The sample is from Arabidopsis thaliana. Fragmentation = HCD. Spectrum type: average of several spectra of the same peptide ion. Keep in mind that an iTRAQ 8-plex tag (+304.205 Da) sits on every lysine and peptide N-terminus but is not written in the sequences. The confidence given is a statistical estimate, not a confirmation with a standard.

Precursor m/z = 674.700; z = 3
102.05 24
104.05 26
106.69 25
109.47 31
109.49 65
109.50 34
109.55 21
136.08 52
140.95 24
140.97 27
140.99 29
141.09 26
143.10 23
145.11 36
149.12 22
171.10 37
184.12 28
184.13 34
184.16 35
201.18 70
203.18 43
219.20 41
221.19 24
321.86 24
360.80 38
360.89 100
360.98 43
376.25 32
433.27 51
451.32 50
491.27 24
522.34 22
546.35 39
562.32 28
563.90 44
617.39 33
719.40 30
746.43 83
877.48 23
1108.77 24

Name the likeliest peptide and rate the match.
QLAEMMTEVYAK (confidence 99%)

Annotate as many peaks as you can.
102.05 imm. E; 104.05 imm. M; 136.08 imm. Y; 433.27 b_1; 451.32 y_1; 522.34 y_2; 546.35 b_2; 617.39 b_3; 746.43 b_4; 877.48 b_5

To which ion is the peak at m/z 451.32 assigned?
That's y_1 at m/z 451.32, in other words the last residue (K), charge 1+.

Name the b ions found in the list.
b1, b2, b3, b4 and b5.

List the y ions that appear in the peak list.
y1 and y2.